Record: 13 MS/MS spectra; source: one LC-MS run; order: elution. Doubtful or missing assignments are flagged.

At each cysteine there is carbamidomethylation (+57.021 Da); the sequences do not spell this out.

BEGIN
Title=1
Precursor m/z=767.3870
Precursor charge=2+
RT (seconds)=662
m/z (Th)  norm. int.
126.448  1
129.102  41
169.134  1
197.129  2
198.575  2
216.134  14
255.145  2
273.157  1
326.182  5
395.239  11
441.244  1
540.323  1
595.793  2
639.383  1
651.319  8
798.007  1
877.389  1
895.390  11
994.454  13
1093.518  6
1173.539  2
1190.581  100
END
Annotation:
  651.319 y5+
  895.390 y7+ +ED
  994.454 y8+ +V
  1093.518 y9+ +V
  1190.581 y10+ +P
  595.793 y10++
  441.244 b5+
  639.383 b7+ +VV
  877.389 y7-H2O+
  1173.539 y10-NH3+
  326.182 b4-H2O+
  169.134 int PV-CO
  197.129 int PV
  216.134 int SK
  255.145 int GSK-H2O
  273.157 int GSK
Sequences that fit:
1. AGSKPVVEDYQGQR, 0.90
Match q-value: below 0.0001
Taxon: Sordaria macrospora
Neutral mass: 1532.759 Da
Residues the ladder does not order: A1-K4, E8-D9, Y10-R14

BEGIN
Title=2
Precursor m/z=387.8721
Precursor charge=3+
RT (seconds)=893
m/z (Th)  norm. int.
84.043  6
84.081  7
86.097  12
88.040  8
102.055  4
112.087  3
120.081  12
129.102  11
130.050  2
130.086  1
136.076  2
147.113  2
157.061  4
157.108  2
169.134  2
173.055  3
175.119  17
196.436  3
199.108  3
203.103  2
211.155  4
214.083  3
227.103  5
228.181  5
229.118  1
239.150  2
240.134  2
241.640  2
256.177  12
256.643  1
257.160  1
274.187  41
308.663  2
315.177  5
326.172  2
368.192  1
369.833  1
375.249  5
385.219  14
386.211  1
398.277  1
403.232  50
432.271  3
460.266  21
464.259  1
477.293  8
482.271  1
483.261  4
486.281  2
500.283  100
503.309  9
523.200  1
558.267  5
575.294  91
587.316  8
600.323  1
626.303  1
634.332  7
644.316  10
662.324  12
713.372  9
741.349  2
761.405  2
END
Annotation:
  175.119 y1+ +R
  274.187 y2+ +V
  403.232 y3+ +E
  500.283 y4+ +P
  587.316 y5+ +S
  256.177 b2+ +RV
  460.266 b4+ +FG
  575.294 b5+ +D
  662.324 b6+ +S
  157.108 y1-H2O+
  257.160 y2-NH3+
  385.219 y3-H2O+
  482.271 y4-H2O+
  483.261 y4-NH3+
  241.640 y4-H2O++
  741.349 y7-H2O+
  239.150 b2-NH3+
  120.081 b2-NH3++
  558.267 b5-NH3+
  644.316 b6-H2O+
  228.181 a2+
  375.249 a3+
  432.271 a4+
  634.332 a6+
  173.055 int GD
  199.108 int PE-CO
  227.103 int PE
  229.118 int EV
  326.172 int PEV
  84.043 Imm-E-H2O
  88.040 Imm-D
  102.055 Imm-E
  112.087 Imm-R-NH3
Sequences that fit:
1. RVFGDSPEVR, 0.99
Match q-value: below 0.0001
Taxon: Sordaria macrospora
Neutral mass: 1160.594 Da
Residues the ladder does not order: R1-V2, F3-G4

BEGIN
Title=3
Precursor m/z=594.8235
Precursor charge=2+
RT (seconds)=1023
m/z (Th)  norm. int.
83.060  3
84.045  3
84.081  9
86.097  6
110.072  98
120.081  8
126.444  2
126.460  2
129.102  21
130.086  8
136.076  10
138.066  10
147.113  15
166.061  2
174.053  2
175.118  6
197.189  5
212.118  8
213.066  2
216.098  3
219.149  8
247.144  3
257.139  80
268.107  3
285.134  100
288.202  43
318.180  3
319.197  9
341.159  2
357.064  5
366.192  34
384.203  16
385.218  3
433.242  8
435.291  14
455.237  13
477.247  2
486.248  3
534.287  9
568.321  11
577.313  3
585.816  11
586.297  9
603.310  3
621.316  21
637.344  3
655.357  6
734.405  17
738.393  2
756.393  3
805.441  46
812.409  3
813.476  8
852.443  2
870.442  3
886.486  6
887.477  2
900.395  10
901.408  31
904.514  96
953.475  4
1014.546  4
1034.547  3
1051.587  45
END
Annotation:
  175.118 y1+ +R
  904.514 y8+
  1051.587 y9+ +F
  285.134 b2+ +HF
  1014.546 b9+
  886.486 y8-H2O+
  887.477 y8-NH3+
  1034.547 y9-NH3+
  257.139 a2+
  585.816 prec-H2O++
  84.045 Imm-E-H2O
  86.097 Imm-L/I
  110.072 Imm-H
  120.081 Imm-F
Sequences that fit:
1. HFSISLLSER, 0.70
2. other, 0.30
Neutral mass: 1187.632 Da

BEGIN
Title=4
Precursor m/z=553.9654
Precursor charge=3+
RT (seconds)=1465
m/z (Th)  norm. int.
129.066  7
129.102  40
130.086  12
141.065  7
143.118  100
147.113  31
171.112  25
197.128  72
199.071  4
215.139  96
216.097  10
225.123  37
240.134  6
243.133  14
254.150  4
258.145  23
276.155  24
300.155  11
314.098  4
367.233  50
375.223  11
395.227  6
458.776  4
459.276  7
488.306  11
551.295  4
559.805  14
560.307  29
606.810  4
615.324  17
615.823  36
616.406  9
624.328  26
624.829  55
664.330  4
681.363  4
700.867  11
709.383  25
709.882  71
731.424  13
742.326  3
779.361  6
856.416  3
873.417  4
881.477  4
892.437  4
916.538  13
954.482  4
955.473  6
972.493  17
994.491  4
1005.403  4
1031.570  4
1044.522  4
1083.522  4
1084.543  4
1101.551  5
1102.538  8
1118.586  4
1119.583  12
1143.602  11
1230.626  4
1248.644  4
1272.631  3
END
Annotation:
  147.113 y1+ +K
  276.155 y2+ +E
  375.223 y3+ +V
  488.306 y4+ +L
  616.406 y5+ +K
  731.424 y6+ +D
  916.538 y8+ +GK
  458.776 y8++
  1031.570 y9+ +D
  559.805 y10++ +S
  624.328 y11++ +E
  709.383 y13++ +GI
  243.133 b2+ +EL
  300.155 b3+ +G
  129.102 y1-H2O+
  130.086 y1-NH3+
  258.145 y2-H2O+
  551.295 y10-NH3++
  1230.626 y11-NH3+
  615.324 y11-H2O++
  700.867 y13-NH3++
  225.123 b2-H2O+
  395.227 b4-H2O+
  215.139 a2+
  143.118 int LG-CO
  171.112 int LG
Sequences that fit:
1. ELGIESDGKDKLVEK, 0.99
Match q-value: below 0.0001
Taxon: Sordaria macrospora
Neutral mass: 1658.874 Da
Residues the ladder does not order: E1-L2, G8-K9

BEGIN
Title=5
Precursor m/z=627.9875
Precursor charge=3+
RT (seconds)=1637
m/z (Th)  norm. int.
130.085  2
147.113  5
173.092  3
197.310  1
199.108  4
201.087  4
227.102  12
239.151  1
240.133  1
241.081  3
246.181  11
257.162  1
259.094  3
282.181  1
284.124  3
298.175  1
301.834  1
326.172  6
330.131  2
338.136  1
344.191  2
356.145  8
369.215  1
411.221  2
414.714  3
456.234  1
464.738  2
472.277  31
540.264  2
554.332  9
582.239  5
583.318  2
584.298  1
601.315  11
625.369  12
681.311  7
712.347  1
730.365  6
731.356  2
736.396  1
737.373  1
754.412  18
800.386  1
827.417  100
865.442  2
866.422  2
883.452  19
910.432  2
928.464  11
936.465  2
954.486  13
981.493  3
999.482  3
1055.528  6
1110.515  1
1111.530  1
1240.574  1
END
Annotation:
  147.113 y1+ +K
  246.181 y2+ +V
  472.277 y4+ +PE
  601.315 y5+ +E
  730.365 y6+ +E
  827.417 y7+ +P
  928.464 y8+ +T
  464.738 y8++
  999.482 y9+ +A
  257.162 b2+ +KQ
  344.191 b3+ +S
  554.332 b5+ +PL
  625.369 b6+ +A
  754.412 b7+ +E
  883.452 b8+ +E
  954.486 b9+ +A
  1055.528 b10+ +T
  130.085 y1-NH3+
  583.318 y5-H2O+
  584.298 y5-NH3+
  712.347 y6-H2O+
  981.493 y9-H2O+
  1110.515 y10-H2O+
  1111.530 y10-NH3+
  1240.574 y11-NH3+
  239.151 b2-H2O+
  240.133 b2-NH3+
  736.396 b7-H2O+
  737.373 b7-NH3+
  865.442 b8-H2O+
  866.422 b8-NH3+
  936.465 b9-H2O+
  173.092 int AT
  199.108 int TP
  201.087 int AE
  227.102 int PE
  241.081 int EE-H2O
  259.094 int EE
  282.181 int PLA
  298.175 int SPL
  326.172 int PEV
  330.131 int AEE
  338.136 int PEE-H2O
  356.145 int PEE
  369.215 int SPLA
  411.221 int PLAE
  540.264 int PLAEE
  582.239 int PEEPE
  681.311 int PEEPEV
Sequences that fit:
1. KQSPLAEEATPEEPEVK, 0.99
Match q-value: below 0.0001
Taxon: Sordaria macrospora
Neutral mass: 1880.941 Da
Residues the ladder does not order: K1-Q2, P4-L5, P14-E15

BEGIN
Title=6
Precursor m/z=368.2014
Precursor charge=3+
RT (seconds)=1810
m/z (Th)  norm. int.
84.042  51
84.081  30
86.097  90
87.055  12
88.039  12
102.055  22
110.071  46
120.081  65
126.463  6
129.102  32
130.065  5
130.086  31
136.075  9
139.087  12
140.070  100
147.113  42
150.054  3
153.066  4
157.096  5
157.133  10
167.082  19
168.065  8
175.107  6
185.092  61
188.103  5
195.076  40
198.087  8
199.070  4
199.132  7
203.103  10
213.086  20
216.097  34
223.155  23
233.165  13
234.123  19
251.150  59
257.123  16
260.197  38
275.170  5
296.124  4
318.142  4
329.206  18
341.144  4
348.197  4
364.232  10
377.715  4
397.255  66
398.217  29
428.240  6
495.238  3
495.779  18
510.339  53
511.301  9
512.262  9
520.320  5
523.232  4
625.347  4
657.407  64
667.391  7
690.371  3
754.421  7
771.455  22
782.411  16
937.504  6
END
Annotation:
  147.113 y1+ +K
  260.197 y2+ +I
  397.255 y3+ +H
  199.132 y3++
  510.339 y4+ +L
  657.407 y5+ +F
  329.206 y5++
  771.455 y6+ +N
  129.102 y1-H2O+
  130.086 y1-NH3+
  754.421 y6-NH3+
  377.715 y6-NH3++
  428.240 y7-NH3++
  213.086 b2-H2O+
  102.055 a1+
  203.103 a2+
  188.103 int TN-CO
  198.087 int TN-H2O
  216.097 int TN
  223.155 int LH-CO
  251.150 int LH
  364.232 int LHI
  398.217 int FLH
  511.301 int FLHI
  512.262 int NFLH
  84.081 Imm-K-NH3
  86.097 Imm-L/I
  87.055 Imm-N
  110.071 Imm-H
  120.081 Imm-F
Sequences that fit:
1. ETTNFLHIK, 0.99
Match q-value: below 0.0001
Taxon: Sordaria macrospora
Neutral mass: 1101.582 Da
Residues the ladder does not order: E1-T3

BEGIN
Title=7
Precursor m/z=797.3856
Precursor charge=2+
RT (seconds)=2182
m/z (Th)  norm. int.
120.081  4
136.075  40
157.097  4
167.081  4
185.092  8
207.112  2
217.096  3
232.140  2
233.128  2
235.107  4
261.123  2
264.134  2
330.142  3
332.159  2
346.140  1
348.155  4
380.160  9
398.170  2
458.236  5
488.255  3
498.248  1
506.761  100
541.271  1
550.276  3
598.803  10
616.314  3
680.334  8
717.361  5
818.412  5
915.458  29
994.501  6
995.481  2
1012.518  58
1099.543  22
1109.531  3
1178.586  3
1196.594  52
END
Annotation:
  232.140 y2+ +GR
  488.255 y4+ +QQ
  616.314 y5+ +Q
  717.361 y6+ +T
  818.412 y7+ +T
  915.458 y8+ +P
  458.236 y8++
  1012.518 y9+ +P
  506.761 y9++
  1099.543 y10+ +S
  550.276 y10++
  1196.594 y11+ +P
  598.803 y11++
  680.334 y12++ +Y
  235.107 b2+ +FS
  398.170 b3+ +Y
  994.501 y9-H2O+
  995.481 y9-NH3+
  498.248 y9-NH3++
  541.271 y10-H2O++
  1178.586 y11-H2O+
  217.096 b2-H2O+
  380.160 b3-H2O+
  207.112 a2+
  157.097 int PS-CO
  167.081 int PS-H2O
  185.092 int PS
  233.128 int YP-CO
  261.123 int YP
  330.142 int SYP-H2O
  348.155 int SYP
  120.081 Imm-F
  136.075 Imm-Y
Sequences that fit:
1. FSYPSPPTTQQQGR, 0.99
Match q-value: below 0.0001
Taxon: Sordaria macrospora
Neutral mass: 1592.757 Da
Residues the ladder does not order: F1-S2, G13-R14

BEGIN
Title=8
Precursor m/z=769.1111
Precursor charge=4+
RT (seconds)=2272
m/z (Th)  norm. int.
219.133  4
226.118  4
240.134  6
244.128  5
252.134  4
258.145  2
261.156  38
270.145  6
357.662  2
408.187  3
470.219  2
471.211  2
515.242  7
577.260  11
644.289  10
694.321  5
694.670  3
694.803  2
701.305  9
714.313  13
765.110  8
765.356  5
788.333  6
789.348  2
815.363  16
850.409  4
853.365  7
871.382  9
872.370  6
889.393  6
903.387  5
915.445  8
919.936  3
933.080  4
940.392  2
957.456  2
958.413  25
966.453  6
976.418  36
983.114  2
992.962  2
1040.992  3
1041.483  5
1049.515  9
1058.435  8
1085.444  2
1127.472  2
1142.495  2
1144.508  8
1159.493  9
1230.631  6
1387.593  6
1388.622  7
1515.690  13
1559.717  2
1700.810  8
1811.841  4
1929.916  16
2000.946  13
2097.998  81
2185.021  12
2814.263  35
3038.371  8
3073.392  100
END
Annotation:
  261.156 y2+ +NK
  577.260 y5+ +NSD
  714.313 y6+ +H
  357.662 y6++
  815.363 y7+ +T
  408.187 y7++
  1058.435 y9+ +NE
  1159.493 y10+ +T
  1387.593 y12+ +DI
  694.321 y12++
  1515.690 y13+ +K
  850.409 y15++ +AL
  1929.916 y17+ +TE
  2000.946 y18+ +A
  2097.998 y19+ +P
  1049.515 y19++
  2185.021 y20+ +S
  258.145 b2+ +KE
  515.242 b5+ +EGA
  644.289 b6+ +E
  701.305 b7+ +G
  788.333 b8+ +S
  889.393 b9+ +T
  976.418 b10+ +S
  1144.508 b12+ +PA
  244.128 y2-NH3+
  1811.841 y16-NH3+
  1040.992 y19-NH3++
  240.134 b2-H2O+
  871.382 b9-H2O+
  872.370 b9-NH3+
  958.413 b10-H2O+
  1127.472 b12-NH3+
  3073.392 prec+
  252.134 int PAT-H2O
  270.145 int PAT
Sequences that fit:
1. KEEGAEGSTSPATEALKDITNETHNSDNK, 0.99
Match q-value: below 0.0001
Taxon: Sordaria macrospora
Neutral mass: 3072.415 Da
Residues the ladder does not order: K1-E2, E3-A5, T13-E14, A15-L16, D18-I19, N21-E22, N25-D27, N28-K29

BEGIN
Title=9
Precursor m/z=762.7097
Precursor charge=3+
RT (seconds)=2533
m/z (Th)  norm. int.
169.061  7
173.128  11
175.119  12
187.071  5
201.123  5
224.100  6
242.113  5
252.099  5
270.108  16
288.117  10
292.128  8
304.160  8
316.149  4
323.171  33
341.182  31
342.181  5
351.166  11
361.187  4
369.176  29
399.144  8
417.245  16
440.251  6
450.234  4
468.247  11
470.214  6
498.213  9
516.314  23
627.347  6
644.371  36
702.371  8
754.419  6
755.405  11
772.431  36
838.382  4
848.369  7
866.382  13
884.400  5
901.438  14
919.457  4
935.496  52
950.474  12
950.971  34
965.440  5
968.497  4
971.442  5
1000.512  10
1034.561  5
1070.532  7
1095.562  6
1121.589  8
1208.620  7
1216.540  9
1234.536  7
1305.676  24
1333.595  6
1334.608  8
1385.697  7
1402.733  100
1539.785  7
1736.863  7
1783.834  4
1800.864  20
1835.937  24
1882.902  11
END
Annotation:
  175.119 y1+ +R
  304.160 y2+ +E
  417.245 y3+ +I
  516.314 y4+ +V
  644.371 y5+ +Q
  772.431 y6+ +Q
  935.496 y7+ +Y
  468.247 y7++
  1034.561 y8+ +V
  1121.589 y9+ +S
  1208.620 y10+ +S
  1305.676 y11+ +P
  1402.733 y12+ +P
  1539.785 y13+ +H
  1800.864 y15+ +M[Oxidation]N
  950.474 y16++ +V
  187.071 b2+ +EG
  288.117 b3+ +T
  884.400 b8+
  627.347 y5-NH3+
  754.419 y6-H2O+
  755.405 y6-NH3+
  1385.697 y12-NH3+
  1736.863 y15-CH4SO+
  1783.834 y15-NH3+
  1835.937 y16-CH4SO+
  1882.902 y16-NH3+
  1070.532 y19-NH3++
  169.061 b2-H2O+
  270.108 b3-H2O+
  369.176 b4-H2O+
  866.382 b8-H2O+
  1234.536 b12-H2O+
  1334.608 b13-NH3+
  173.128 int TV-CO
  201.123 int TV
  292.128 int YQ
  399.144 int M[Oxidation]NH
  498.213 int VM[Oxidation]NH
Sequences that fit:
1. EGTVVM[Oxidation]NHPPSSVYQQVIER, 0.99
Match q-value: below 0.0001
Taxon: Sordaria macrospora
Neutral mass: 2285.107 Da
Residues the ladder does not order: E1-G2, M6-N7

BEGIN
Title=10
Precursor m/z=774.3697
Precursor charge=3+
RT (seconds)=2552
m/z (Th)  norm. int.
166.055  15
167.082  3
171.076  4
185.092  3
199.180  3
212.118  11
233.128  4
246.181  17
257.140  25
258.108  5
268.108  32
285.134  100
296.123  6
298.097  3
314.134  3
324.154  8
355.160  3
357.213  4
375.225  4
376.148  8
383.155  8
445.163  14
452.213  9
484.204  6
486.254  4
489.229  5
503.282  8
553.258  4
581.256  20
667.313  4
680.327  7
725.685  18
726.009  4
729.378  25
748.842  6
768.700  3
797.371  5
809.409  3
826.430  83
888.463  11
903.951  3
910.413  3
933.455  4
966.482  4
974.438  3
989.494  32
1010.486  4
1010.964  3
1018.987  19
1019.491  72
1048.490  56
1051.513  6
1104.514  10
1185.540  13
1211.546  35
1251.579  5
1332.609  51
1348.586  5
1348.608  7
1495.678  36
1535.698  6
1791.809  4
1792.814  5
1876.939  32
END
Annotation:
  246.181 y2+ +VK
  375.225 y3+ +E
  503.282 y4+ +Q
  729.378 y6+ +PE
  826.430 y7+ +P
  989.494 y8+ +Y
  1104.514 y9+ +D
  1251.579 y10+ +F
  1876.939 y16+
  1018.987 y17++ +C
  285.134 b2+ +FH
  445.163 b3+ +C
  1332.609 b11+
  1495.678 b12+ +Y
  357.213 y3-H2O+
  486.254 y4-NH3+
  809.409 y7-NH3+
  1010.486 y17-NH3++
  257.140 a2+
  768.700 prec-NH3+++
  167.082 int PS-H2O
  185.092 int PS
  258.108 int EQ
  298.097 int HC
  324.154 int PPE
  355.160 int PEQ
  376.148 int DYP
  452.213 int PPEQ
  484.204 int PEQE
  581.256 int PPEQE
  680.327 int PPEQEV
Sequences that fit:
1. FHCATRPSLFDYPPEQEVK, 0.99
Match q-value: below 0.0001
Taxon: Sordaria macrospora
Neutral mass: 2320.087 Da
Residues the ladder does not order: F1-H2, A4-L9, P14-E15, V18-K19

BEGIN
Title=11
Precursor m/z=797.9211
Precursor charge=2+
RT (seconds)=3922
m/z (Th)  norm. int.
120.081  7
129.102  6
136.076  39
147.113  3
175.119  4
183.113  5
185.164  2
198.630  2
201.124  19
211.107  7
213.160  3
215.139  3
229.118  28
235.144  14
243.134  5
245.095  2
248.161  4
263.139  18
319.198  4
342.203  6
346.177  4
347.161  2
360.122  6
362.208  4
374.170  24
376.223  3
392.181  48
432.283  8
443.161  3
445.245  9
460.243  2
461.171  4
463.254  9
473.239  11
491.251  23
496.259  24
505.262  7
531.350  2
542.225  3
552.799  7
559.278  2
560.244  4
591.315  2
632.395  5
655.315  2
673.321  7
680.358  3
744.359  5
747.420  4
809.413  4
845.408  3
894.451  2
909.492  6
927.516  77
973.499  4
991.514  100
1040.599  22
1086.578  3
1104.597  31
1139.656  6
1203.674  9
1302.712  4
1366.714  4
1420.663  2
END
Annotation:
  147.113 y1+ +K
  248.161 y2+ +T
  319.198 y3+ +A
  432.283 y4+ +L
  531.350 y5+ +V
  632.395 y6+ +T
  747.420 y7+ +D
  894.451 y8+ +M[Oxidation]
  991.514 y9+ +P
  496.259 y9++
  1104.597 y10+ +L
  552.799 y10++
  1203.674 y11+ +V
  1366.714 y12+ +Y
  229.118 b2+ +EV
  392.181 b3+ +Y
  491.251 b4+ +V
  129.102 y1-H2O+
  927.516 y9-CH4SO+
  973.499 y9-H2O+
  1040.599 y10-CH4SO+
  1086.578 y10-H2O+
  211.107 b2-H2O+
  374.170 b3-H2O+
  473.239 b4-H2O+
  201.124 a2+
  463.254 a4+
  185.164 int VL-CO
  213.160 int VL
  235.144 int VY-CO
  245.095 int PM[Oxidation]
  263.139 int VY
  360.122 int PM[Oxidation]D
  362.208 int VYV
  376.223 int YVL
  461.171 int PM[Oxidation]DT
  673.321 int PM[Oxidation]DTVL
  136.076 Imm-Y
Sequences that fit:
1. EVYVLPM[Oxidation]DTVLATK, 0.99
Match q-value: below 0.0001
Taxon: Sordaria macrospora
Neutral mass: 1593.828 Da
Residues the ladder does not order: E1-V2

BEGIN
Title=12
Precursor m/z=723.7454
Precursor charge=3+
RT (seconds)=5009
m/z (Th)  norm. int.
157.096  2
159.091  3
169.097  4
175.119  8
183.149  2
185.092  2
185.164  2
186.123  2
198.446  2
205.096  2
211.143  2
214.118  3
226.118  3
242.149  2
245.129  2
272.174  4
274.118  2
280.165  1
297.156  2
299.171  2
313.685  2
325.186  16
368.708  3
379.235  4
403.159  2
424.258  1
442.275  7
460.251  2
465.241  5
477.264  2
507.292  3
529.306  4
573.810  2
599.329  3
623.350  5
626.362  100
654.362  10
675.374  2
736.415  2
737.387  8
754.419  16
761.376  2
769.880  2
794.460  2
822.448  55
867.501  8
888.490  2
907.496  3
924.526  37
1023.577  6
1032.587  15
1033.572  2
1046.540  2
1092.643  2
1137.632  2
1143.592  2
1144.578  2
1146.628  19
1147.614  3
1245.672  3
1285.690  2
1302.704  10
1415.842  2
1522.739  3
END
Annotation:
  175.119 y1+ +R
  442.275 y4+ +PAV
  529.306 y5+ +S
  626.362 y6+ +P
  313.685 y6++
  754.419 y7+ +Q
  867.501 y8+ +L
  924.526 y9+ +G
  1023.577 y10+ +V
  1137.632 y11+ +N
  245.129 b2+ +FP
  654.362 b6+
  822.448 b8+ +PA
  1032.587 b10+ +PL
  1146.628 b11+ +N
  1302.704 b13+ +VG
  736.415 y7-H2O+
  737.387 y7-NH3+
  368.708 y7-H2O++
  907.496 y9-NH3+
  1285.690 b13-NH3+
  157.096 int VG
  169.097 int AP
  183.149 int PL-CO
  185.092 int PS
  186.123 int NV-CO
  211.143 int PL
  214.118 int NV
  226.118 int PQ
  242.149 int LQ
  297.156 int PQA
  299.171 int GLQ
  325.186 int PLN
  379.235 int PAPL
  465.241 int PQAPA
  507.292 int PLPQA
Sequences that fit:
1. FPLPQAPAPLNVGLQPSPAVR, 0.99
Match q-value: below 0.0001
Taxon: Sordaria macrospora
Neutral mass: 2168.214 Da
Residues the ladder does not order: F1-P2, L3-A6, P7-A8, P9-L10, P18-V20

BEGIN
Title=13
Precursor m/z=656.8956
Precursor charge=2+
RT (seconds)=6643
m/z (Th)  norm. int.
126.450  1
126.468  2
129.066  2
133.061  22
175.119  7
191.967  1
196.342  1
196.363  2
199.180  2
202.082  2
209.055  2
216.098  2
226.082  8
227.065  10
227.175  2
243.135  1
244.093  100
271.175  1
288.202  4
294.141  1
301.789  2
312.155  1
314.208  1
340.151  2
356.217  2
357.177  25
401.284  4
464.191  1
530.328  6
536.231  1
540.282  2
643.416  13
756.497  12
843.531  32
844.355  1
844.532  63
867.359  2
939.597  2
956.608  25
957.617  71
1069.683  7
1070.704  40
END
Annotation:
  175.119 y1+ +R
  288.202 y2+ +L
  401.284 y3+ +I
  530.328 y4+ +E
  643.416 y5+ +L
  756.497 y6+ +L
  843.531 y7+ +S
  956.608 y8+ +L
  1069.683 y9+ +I
  244.093 b2+ +DQ
  357.177 b3+ +I
  271.175 y2-NH3+
  939.597 y8-NH3+
  226.082 b2-H2O+
  227.065 b2-NH3+
  340.151 b3-NH3+
  216.098 a2+
  199.180 int IL-CO
  227.175 int IL
  243.135 int LE
  314.208 int ILS
  356.217 int LLE
Sequences that fit:
1. DQILSLLEILR, 0.99
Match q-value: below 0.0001
Taxon: Sordaria macrospora
Neutral mass: 1311.777 Da
Residues the ladder does not order: D1-Q2

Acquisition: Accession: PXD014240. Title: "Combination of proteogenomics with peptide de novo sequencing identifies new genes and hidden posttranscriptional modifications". The sample analysed here came from Sordaria macrospora. Recorded for this sample: strain: R19027 (wild type); genotype: wild type; genome: PRJNA391581; material: mycelium; time: 7 days; medium: BMM liquid medium; method: trypsin digestion, pH 8. Cleaved with trypsin.